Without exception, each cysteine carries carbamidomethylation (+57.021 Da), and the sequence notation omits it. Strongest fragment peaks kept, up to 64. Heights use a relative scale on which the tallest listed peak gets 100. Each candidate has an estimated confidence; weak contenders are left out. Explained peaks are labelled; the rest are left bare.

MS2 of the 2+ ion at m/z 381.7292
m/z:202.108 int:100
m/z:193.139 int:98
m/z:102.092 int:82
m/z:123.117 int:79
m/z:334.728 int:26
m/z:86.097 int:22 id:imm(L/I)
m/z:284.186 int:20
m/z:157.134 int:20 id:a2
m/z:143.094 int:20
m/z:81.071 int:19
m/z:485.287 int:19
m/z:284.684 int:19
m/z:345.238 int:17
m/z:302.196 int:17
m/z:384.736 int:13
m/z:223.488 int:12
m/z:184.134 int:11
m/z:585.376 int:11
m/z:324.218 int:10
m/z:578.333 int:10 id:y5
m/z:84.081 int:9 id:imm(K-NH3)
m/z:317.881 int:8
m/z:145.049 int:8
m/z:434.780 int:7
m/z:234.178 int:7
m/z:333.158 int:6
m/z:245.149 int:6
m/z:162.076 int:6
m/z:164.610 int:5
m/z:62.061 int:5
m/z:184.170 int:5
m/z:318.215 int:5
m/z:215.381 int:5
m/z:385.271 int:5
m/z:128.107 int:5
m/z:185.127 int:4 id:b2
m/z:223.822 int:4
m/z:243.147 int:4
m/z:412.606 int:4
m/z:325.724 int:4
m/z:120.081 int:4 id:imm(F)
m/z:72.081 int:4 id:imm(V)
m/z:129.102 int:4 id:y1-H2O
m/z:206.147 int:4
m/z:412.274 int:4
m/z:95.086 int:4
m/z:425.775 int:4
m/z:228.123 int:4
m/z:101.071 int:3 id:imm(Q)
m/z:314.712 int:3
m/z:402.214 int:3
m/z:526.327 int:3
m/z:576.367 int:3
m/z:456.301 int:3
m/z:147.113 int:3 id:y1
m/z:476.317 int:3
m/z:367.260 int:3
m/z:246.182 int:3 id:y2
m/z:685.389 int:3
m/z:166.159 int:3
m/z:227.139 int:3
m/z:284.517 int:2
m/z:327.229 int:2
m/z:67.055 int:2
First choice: ALGFQVK
ID confidence: 0.80

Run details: Species sampled: Ectocarpus siliculosus. Sample conditions: strain: Ec32; material: histones from isolated nuclei; extract: acid-extracted histones, SDS-PAGE gel band, protease digest. Proteins were proteolysed with trypsin. The peptide ions were fragmented by HCD; the mass spectrometer was Q Exactive HF-X.